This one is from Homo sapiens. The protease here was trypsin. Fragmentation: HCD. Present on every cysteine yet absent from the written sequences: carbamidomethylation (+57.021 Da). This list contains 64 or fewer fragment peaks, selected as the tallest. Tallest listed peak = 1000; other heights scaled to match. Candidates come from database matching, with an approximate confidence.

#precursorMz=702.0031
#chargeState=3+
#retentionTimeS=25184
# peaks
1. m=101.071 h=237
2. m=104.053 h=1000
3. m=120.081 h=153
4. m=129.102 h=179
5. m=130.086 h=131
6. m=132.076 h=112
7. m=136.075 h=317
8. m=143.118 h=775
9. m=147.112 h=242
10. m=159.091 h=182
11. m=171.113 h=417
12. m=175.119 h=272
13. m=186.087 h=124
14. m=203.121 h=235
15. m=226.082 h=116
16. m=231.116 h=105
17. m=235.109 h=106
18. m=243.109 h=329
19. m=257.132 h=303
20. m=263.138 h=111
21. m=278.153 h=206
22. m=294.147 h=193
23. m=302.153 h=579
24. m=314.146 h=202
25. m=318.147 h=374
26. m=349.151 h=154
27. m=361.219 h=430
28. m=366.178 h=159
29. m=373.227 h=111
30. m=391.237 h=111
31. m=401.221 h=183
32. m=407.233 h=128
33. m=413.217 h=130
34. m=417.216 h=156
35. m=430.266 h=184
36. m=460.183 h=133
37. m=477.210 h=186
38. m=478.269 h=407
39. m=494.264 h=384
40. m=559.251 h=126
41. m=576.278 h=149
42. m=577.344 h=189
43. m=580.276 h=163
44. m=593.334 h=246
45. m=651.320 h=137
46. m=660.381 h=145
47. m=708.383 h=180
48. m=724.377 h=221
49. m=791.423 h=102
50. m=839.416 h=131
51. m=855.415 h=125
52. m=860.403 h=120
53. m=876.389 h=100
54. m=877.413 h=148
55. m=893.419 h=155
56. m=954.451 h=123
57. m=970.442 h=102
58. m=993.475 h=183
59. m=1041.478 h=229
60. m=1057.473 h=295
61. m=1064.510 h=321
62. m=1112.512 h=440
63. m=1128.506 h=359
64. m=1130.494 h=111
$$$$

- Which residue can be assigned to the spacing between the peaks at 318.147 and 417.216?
  That is a gap of 99.069, so it matches valine (V) (residue mass 99.068).

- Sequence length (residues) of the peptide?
  19 residues long.

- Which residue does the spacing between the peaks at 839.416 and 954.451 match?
  Gap 115.035: aspartate (D), residue mass 115.027.

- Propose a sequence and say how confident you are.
  GLM(ox)VYANQVASDMMVSLMK
How sure: fairly high

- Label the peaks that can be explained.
  * 104.053 = M immonium
* 143.118 = a2
* 1112.512 = y10
* 171.113 = b2
* 478.269 = y4
* 318.147 = b3
* 243.109 = internal-NQ
* 136.075 = Y immonium
* 147.112 = y1
* 101.071 = Q immonium
* 203.121 = internal-MV-28
* 1041.478 = y9
* 278.153 = y2
* 314.146 = internal-ANQ
* 577.344 = y5
* 477.210 = internal-YANQ
* 708.383 = y6
* 129.102 = y1-18
* 580.276 = b5
* 417.216 = b4
* 893.419 = b8
* 349.151 = internal-YAN
* 651.320 = b6
* 130.086 = y1-17
* 839.416 = y7
* 413.217 = internal-ANQV
* 186.087 = internal-AN
* 954.451 = y8
* 373.227 = y3-18
* 391.237 = y3
* 263.138 = internal-VY
* 235.109 = internal-YA
* 231.116 = internal-MV
* 876.389 = b8-17

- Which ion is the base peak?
  The ion observed at m/z 104.053 is M immonium. It represents the immonium ion of methionine.

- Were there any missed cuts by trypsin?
  Zero missed sites.